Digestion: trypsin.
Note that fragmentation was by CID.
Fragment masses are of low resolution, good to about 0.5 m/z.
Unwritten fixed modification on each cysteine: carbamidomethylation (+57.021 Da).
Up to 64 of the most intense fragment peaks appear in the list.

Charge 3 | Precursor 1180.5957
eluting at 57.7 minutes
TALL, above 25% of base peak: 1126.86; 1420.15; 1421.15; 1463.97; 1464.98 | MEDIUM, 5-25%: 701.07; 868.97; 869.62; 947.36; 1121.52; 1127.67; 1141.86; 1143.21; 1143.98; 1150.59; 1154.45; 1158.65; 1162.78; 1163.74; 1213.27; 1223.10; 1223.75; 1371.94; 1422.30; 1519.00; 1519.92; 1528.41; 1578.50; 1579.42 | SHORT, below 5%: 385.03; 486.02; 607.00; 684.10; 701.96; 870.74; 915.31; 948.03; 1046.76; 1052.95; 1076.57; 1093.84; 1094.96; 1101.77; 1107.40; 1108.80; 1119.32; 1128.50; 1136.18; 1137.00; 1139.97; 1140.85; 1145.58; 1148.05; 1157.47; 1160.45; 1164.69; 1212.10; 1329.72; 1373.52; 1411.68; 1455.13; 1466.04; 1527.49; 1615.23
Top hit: [Acetyl]-AEAATQSPPSLSEEYSLPAEVKPAESKPVEVEK (prob. 90%)
Modifications: acetylation on the N-terminus; Chemical formula: C155H247N37O57; Monoisotopic mass: 3538.7567 Da; Error: +2.4 ppm; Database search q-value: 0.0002; Neutral mass: 3538.765 Da; Residues the ladder does not order: E2-A4, T5-Q6, P9-L11, S12-L17, P18-K22, A24-K27, P28-K33
Peaks accounted for: 385.03 -> b4, 607.00 -> y11++, 701.07 -> y19+++ or b7, 868.97 -> y16++, 947.36 -> y26+++, 1143.21 -> y32+++, 1213.27 -> b23++, 1223.10 -> y22++, 1371.94 -> y25++, 1420.15 -> y26++, 1421.15 -> b27++, 1463.97 -> y27++, 1578.50 -> y29++